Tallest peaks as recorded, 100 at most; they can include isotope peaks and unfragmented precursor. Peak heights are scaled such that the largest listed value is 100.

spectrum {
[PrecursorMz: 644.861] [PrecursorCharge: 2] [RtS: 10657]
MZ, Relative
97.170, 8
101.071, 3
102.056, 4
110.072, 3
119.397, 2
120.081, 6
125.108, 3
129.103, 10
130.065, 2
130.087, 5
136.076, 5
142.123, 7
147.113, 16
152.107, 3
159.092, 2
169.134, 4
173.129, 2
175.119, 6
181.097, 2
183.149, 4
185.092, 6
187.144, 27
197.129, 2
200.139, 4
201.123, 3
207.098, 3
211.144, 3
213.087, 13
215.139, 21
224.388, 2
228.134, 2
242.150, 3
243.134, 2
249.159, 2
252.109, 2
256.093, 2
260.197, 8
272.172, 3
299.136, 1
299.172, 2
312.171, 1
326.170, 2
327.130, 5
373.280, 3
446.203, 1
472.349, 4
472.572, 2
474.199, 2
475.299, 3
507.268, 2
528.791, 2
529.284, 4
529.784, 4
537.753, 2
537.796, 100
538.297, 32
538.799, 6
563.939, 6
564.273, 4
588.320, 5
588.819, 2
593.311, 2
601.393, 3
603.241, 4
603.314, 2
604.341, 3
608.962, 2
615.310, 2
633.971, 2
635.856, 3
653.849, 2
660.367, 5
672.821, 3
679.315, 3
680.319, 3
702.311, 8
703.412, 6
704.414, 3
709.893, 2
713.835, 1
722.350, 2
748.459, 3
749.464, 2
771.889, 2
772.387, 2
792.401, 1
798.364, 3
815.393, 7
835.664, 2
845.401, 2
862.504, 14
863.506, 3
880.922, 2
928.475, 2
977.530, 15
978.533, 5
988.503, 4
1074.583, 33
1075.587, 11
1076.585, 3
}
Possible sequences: {"LTPDNFEVLLK": "99%"}
Mods: none | Share of listed intensity explained: 69% | Cleavages seen: 10 of 10 | Neutral mass: 1287.707 Da | Stretches of unproven order: none
Assigned peaks:
147.113  y1
260.197  y2
373.280  y3
472.349  y4
601.393  y5
748.459  y6
862.504  y7
977.530  y8
1074.583  y9
537.796  y9++
588.320  y10++
215.139  b2
129.103  y1-H2O
130.087  y1-NH3
528.791  y9-H2O++
529.284  y9-NH3++
197.129  b2-H2O
187.144  a2
635.856  precursor-H2O++
185.092  int. PD-CO
213.087  int. PD
327.130  int. PDN
474.199  int. PDNF
603.241  int. PDNFE
702.311  int. PDNFEV
102.056  Imm-E
120.081  Imm-F
529.784  y9-NH3++ M+1
538.297  y9++ M+1
538.799  y9++ M+2
588.819  y10++ M+1
749.464  y6 M+1
863.506  y7 M+1
978.533  y8 M+1
1075.587  y9 M+1
1076.585  y9 M+2

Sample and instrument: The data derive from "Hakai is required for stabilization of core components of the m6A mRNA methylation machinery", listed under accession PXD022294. The sample originates from Drosophila melanogaster. Conditions of this sample: strain: S2R+; material: cells; genotype: control knockdown (lacZ dsRNA). Proteins were digested with trypsin. MS instrument: Q Exactive Plus | fragmentation: HCD.